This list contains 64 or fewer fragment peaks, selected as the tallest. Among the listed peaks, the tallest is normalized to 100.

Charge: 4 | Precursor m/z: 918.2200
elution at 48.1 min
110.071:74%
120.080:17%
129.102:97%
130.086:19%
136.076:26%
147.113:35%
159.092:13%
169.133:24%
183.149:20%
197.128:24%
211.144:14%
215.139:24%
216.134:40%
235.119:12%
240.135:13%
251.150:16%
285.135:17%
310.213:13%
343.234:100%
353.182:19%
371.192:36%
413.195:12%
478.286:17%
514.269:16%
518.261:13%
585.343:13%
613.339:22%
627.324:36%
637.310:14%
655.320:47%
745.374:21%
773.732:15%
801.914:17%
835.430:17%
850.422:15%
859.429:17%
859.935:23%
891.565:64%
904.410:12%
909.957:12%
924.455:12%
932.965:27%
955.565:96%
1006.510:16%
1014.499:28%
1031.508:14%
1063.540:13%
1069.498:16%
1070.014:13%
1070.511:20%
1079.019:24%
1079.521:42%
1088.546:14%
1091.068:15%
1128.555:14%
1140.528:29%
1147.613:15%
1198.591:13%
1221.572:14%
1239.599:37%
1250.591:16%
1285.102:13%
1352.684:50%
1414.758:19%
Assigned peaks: 110.071 = imm. H, 120.080 = imm. F, 129.102 = y1-H2O, 130.086 = y1-NH3, 136.076 = imm. Y, 147.113 = y1, 169.133 = VP-CO internal, 183.149 = PI-CO internal, 197.128 = VP internal, 211.144 = PI internal, 215.139 = a2, 216.134 = SK internal, 235.119 = HP internal, 251.150 = LH internal, 285.135 = FH internal, 310.213 = PIV internal, 343.234 = y3, 353.182 = b3-H2O, 371.192 = b3, 413.195 = QFH internal, 478.286 = y9++, 514.269 = PIVM[Oxidation]G internal, 518.261 = b4, 613.339 = PIVM[Oxidation]GV internal, 627.324 = a5, 637.310 = b5-H2O, 655.320 = b5, 745.374 = b13++, 801.914 = b14++, 850.422 = b15-H2O++, 859.429 = b15++, 859.935 = b15++ iso1, 891.565 = y9-CH4SO, 924.455 = b16-NH3++, 932.965 = b16++, 955.565 = y9, 1014.499 = b17++, 1069.498 = b9, 1070.014 = b18-H2O++, 1070.511 = b18-NH3++, 1079.019 = b18++, 1079.521 = b18++ iso1, 1091.068 = y19++, 1128.555 = b19++, 1140.528 = b10, 1239.599 = b11, 1250.591 = b21++, 1285.102 = b22-H2O++, 1352.684 = b12, 1414.758 = y13
Match: EIQFHPTTDAVLHIDFYEVN[Deamidated]ESKPIVM[Oxidation]GVPVK - fair or EIQFHPTTDAVLHIDFYEVNESKPIVM[Oxidation]GVPVK as its M+1 isotope - speculative
Neutral mass: 3668.851 Da

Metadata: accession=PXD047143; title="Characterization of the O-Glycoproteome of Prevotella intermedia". The biological material was derived from Prevotella intermedia ATCC 25611 = DSM 20706. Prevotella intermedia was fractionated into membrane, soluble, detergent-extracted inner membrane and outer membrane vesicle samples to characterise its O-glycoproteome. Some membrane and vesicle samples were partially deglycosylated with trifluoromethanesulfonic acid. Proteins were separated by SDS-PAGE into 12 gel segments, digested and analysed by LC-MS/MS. The sample: strain: ATCC 25611. The peptides result from digestion with trypsin. Recorded on Orbitrap Fusion Lumos.